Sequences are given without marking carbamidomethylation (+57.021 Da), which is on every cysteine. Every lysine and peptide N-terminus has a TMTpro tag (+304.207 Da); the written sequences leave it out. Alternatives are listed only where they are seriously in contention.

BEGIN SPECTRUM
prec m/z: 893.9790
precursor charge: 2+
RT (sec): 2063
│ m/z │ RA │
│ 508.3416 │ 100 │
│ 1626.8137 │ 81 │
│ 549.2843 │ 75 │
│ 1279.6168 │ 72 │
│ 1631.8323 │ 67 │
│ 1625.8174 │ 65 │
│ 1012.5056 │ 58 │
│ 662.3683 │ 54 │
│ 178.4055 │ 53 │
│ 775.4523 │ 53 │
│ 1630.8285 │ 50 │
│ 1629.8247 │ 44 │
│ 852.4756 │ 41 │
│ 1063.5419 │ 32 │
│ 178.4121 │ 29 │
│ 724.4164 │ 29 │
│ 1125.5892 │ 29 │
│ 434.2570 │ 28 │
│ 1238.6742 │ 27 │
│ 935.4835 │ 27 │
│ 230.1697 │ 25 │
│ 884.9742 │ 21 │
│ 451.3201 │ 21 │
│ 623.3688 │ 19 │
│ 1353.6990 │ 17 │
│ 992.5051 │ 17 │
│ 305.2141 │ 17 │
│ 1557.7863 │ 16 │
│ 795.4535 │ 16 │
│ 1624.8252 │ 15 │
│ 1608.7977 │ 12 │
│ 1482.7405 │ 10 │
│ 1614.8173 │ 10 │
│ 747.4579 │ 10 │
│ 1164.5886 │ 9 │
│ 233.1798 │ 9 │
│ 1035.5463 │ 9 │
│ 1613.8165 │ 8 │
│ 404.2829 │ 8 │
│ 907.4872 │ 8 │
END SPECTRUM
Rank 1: EDLLCGATDGK (confidence 0.99)
Elemental formula: C63[13C]14H129N15[15N]4O26S
Bonds covered: 10 of 10
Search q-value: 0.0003
Source protein: Cation-independent mannose-6-phosphate receptor (IGF2R, P11717)
Residues: 471-481
Protein's organism: Homo sapiens
Precursor neutral mass: 1785.943 Da
Order taken from the database: none
Marked peaks:
- 508.3416: y2
- 549.2843: b2
- 1279.6168: b9
- 1012.5056: y7
- 662.3683: b3
- 775.4523: b4
- 852.4756: y6
- 1063.5419: b7
- 724.4164: y4
- 1125.5892: y8
- 434.2570: b1
- 1238.6742: y9
- 935.4835: b5
- 884.9742: prec-H2O^2
- 451.3201: y1
- 623.3688: y3
- 1353.6990: y10
- 992.5051: b6
- 305.2141: tag ion
- 795.4535: y5
- 747.4579: a4
- 1164.5886: b8
- 1035.5463: a7
- 907.4872: a5

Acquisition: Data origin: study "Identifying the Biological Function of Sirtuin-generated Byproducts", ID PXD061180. organism=Homo sapiens. Conditions of this sample: strain: HCT116; material: cell lysate; extract: soluble fraction after 48-58 °C heat gradient; multiplexed treatments: water control, O-acetyl-ADP-ribose, ADP-ribose, nicotinamide, NAD, AMP (1 mM each). Protease for the digest: trypsin. Spectra were acquired by HCD fragmentation; the instrument was Orbitrap Fusion Lumos.